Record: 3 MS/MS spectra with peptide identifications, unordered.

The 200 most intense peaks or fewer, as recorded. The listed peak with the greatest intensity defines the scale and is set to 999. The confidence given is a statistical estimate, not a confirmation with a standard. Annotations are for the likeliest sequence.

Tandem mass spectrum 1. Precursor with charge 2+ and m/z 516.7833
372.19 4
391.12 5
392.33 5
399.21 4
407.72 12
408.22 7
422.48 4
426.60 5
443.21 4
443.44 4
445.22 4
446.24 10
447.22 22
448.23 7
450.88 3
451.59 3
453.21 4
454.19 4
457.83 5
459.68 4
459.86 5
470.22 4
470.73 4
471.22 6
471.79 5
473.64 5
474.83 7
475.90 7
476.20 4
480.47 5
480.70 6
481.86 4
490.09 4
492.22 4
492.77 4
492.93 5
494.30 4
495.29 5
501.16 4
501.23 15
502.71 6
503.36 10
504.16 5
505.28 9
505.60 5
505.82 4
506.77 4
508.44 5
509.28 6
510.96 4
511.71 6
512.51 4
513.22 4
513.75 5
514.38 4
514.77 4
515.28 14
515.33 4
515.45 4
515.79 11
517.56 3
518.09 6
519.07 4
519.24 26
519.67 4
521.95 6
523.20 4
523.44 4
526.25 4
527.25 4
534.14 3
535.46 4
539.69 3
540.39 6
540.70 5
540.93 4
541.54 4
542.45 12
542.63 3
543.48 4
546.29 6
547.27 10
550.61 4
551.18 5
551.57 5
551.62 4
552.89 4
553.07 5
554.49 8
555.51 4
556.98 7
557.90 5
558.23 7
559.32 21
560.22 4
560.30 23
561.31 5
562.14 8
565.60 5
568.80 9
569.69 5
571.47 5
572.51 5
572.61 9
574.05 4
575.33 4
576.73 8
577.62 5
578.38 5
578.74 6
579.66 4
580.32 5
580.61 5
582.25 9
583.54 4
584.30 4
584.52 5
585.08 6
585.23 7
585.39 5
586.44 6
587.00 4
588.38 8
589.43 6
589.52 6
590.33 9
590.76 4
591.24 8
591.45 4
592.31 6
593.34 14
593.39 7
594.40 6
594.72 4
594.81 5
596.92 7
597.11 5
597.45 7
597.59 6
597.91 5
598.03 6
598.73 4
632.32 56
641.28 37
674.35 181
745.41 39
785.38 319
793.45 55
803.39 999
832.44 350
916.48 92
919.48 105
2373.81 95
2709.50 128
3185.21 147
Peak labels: 832.44 y7 | 919.48 y8 | 632.32 y5 | 745.41 y6 | 519.24 y4 | 501.23 y4-H2O | 407.72 y7-H2O^2+ | 408.22 y7-H2O^2+ isotope | 372.19 y3-H2O
Assignment: ISSLLEENK - 99%
Calculated monoisotopic mass: 1031.5499 Da
Matched intensity: 18%
Order not fixed by the main ion series: E6-K9

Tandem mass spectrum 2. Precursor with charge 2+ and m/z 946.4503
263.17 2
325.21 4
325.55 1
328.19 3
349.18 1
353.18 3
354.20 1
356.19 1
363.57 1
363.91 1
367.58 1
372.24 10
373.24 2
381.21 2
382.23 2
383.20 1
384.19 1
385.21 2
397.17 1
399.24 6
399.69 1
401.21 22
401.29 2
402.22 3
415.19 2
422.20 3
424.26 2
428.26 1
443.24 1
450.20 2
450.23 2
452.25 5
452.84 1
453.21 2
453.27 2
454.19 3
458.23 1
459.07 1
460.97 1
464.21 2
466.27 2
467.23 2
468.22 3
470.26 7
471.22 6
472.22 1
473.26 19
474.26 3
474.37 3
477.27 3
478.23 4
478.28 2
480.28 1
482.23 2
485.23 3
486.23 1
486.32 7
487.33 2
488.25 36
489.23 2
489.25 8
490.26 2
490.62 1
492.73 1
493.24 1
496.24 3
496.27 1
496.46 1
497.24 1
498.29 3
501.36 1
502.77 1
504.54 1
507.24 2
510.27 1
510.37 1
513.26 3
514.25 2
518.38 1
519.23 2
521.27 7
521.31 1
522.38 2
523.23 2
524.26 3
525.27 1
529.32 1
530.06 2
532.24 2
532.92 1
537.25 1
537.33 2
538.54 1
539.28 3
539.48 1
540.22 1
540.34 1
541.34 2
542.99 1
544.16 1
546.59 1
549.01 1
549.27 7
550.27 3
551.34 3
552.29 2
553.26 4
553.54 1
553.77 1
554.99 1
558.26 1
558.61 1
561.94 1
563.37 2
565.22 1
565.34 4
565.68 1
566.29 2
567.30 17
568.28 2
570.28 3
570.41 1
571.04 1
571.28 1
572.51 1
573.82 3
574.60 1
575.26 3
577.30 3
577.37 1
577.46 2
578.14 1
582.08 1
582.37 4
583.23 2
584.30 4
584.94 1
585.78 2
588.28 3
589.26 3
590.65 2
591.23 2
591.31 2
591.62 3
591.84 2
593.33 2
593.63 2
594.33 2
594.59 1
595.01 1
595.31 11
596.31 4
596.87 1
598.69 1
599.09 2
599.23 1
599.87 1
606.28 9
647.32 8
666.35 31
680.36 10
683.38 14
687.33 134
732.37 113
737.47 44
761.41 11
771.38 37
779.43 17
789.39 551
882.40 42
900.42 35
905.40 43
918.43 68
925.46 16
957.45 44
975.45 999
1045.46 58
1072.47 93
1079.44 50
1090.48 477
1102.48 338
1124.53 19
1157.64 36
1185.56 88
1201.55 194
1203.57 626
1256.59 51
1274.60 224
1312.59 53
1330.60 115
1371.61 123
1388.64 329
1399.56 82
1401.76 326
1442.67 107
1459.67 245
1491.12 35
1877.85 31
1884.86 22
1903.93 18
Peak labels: 1102.48 y9 | 1201.55 y10 | 1330.60 y11 | 1045.46 y8 | 1312.59 y11-H2O | 882.40 y7 | 606.28 y5 | 478.23 y4 | 589.26 y5-NH3 | 588.28 y5-H2O | 523.23 y8^2+ | 349.18 y3
Assignment: LGDYLEVGYFEQESSR - 90%
Calculated monoisotopic mass: 1890.8636 Da
Matched intensity: 13%
Order not fixed by the main ion series: L1-L5, F10-E11, S14-R16

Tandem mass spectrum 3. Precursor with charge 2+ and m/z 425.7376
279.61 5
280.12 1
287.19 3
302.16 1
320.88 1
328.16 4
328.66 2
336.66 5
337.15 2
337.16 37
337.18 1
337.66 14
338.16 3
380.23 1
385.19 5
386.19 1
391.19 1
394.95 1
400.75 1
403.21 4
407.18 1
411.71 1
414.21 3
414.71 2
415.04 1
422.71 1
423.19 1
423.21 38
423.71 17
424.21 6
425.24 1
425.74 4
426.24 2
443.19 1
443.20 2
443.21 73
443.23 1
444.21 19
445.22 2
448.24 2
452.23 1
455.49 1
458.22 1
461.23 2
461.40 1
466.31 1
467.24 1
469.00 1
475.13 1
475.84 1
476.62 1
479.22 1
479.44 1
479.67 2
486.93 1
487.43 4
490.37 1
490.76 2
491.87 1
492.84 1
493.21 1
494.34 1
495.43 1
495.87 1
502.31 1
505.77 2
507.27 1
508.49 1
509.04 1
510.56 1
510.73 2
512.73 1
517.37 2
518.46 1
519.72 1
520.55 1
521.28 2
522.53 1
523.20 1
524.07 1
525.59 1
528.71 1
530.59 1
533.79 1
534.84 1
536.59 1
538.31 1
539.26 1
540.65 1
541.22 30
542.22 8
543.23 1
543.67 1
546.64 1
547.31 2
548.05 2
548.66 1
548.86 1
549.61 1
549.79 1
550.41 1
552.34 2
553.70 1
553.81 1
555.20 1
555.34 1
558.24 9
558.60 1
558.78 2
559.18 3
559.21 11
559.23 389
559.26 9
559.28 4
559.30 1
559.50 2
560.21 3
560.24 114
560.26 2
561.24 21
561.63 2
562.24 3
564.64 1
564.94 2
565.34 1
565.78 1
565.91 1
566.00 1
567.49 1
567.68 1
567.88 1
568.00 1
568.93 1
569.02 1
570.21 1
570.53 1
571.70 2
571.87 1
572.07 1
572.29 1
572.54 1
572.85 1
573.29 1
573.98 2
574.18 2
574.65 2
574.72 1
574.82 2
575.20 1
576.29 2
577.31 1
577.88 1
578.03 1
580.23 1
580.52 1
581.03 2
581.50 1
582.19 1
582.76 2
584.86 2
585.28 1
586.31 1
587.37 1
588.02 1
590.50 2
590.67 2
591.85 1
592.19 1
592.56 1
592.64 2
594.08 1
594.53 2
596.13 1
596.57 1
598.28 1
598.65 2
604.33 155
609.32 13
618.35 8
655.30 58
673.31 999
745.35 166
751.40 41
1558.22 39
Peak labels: 604.33 y6 | 751.40 y7 | 425.74 precursor^2+ | 448.24 y4 | 426.24 precursor^2+ isotope | 547.31 y5 | 586.31 y6-H2O
Assignment: VFGVSVDK - 85% / something unlisted - 15%
Calculated monoisotopic mass: 849.4596 Da
Matched intensity: 8%
Order not fixed by the main ion series: S5-K8

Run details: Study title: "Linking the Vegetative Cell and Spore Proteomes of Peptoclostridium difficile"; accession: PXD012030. The sample analysed here came from Clostridioides difficile 630. The study compares the proteomes of Peptoclostridium difficile vegetative cells and spores. 15N-labelled vegetative cells are mixed with unlabelled spores for relative quantification of proteins shared or specific to each cell form. Conditions of this sample: strain: 630; method: 15N metabolic labelling; ZIC-HILIC fractionation; nanoLC FT-ICR MS/MS. The proteins were cleaved with trypsin.